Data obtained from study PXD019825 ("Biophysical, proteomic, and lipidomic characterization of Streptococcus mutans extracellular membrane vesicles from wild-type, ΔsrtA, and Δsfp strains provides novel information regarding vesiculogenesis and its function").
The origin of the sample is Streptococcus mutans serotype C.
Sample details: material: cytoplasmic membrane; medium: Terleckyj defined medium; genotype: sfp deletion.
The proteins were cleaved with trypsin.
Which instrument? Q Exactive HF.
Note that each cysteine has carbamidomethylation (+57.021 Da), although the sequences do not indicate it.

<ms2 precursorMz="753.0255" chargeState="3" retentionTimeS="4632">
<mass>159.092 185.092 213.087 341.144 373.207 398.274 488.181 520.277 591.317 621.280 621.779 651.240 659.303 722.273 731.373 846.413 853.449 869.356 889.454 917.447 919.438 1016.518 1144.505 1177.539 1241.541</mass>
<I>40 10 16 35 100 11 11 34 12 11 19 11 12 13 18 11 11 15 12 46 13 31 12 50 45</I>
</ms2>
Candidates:
1) GIKVM(+15.99)ADWVPDQM(+15.99)YAFPEK: 90%
Modified residues: oxidation on M5 and oxidation on M13
Monoisotopic mass: 2256.0595 Da
Backbone bonds with an ion: 8 of 18
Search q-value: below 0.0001
Source protein: Glucosyltransferase-I (gtfB, P08987)
Species: Streptococcus mutans
Precursor neutral mass: 2256.055 Da
Order not fixed by the main ion series: G1-V4, M5-D7, D11-Y14, P17-K19
Fragment annotation:
- y3, 373.207
- y4, 520.277
- y5, 591.317
- y9, 1144.505
- y10, 1241.541
- y10 2+, 621.280
- b4, 398.274
- b7, 731.373
- b8, 917.447
- b9, 1016.518
- b8-CH4SO, 853.449
- a8, 889.454
- PD-CO internal, 185.092
- PD internal, 213.087
- PDQ internal, 341.144
- PDQM(+15.99) internal, 488.181
- PDQM(+15.99)Y internal, 651.240
- PDQM(+15.99)YA internal, 722.273
- imm(W), 159.092